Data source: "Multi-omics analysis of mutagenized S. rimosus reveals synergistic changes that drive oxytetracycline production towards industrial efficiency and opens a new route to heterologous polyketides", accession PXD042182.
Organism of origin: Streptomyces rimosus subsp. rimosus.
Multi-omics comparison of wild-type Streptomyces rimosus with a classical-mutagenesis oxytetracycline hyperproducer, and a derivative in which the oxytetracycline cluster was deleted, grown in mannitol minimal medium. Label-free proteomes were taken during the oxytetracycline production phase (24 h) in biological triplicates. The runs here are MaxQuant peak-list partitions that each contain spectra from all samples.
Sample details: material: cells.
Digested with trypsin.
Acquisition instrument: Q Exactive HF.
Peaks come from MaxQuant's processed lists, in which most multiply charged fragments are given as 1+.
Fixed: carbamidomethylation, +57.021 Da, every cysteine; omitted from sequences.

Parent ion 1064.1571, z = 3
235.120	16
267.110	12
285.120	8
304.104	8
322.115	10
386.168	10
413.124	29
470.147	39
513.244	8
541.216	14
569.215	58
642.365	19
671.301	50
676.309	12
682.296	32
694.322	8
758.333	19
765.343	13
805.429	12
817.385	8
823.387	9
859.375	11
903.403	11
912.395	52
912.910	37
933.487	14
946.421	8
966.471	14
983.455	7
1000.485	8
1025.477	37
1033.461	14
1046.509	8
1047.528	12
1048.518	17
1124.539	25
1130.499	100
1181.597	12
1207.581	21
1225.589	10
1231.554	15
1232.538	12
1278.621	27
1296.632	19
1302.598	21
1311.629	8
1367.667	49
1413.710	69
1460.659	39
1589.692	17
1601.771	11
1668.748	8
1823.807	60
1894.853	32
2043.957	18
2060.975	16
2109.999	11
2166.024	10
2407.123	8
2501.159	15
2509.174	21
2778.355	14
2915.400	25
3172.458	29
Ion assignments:
mz,ion
235.120,internal PH
267.110,y2-H2O+
285.120,y2+
386.168,y3+
413.124,b3+
470.147,b4+
513.244,b9++
541.216,a5+
569.215,b5+
671.301,y6+
682.296,b6+
758.333,y7+
765.343,b7-H2O+
859.375,y8+
903.403,y18-H2O++
912.395,b8+
946.421,y9+
983.455,y20++
1025.477,b9+
1033.461,y10+
1124.539,b10+
1130.499,y11+
1207.581,b11-H2O+
1225.589,b11+
1231.554,y12+
1278.621,b12-H2O+
1296.632,b12+
1302.598,y13+
1311.629,y26++
1367.667,b13+
1460.659,y15+
1589.692,y16+
1601.771,b15+
1823.807,y18+
1894.853,y19+
2060.975,b20+
2166.024,y22+
2509.174,y25+
2778.355,y28+
2915.400,y29+
Best hit: DCHGVLTELVTAAPHEGTATPSSTSPSTTEH
How sure: high
Chemical formula: C132H208N38O52S
Calculated mass: 3189.4521 Da
Bond coverage: 23 of 30
Source protein: Glyoxalase/Bleomycin resistance protein/Dioxygenase superfamily protein (SRIMR7_12440, A0ABY3YZD5)
Species: Streptomyces rimosus
Precursor neutral mass: 3189.449 Da
Stretches of unproven order: D1-C2, T7-E8, P14-H15, G17-T18, P26-T28, E30-H31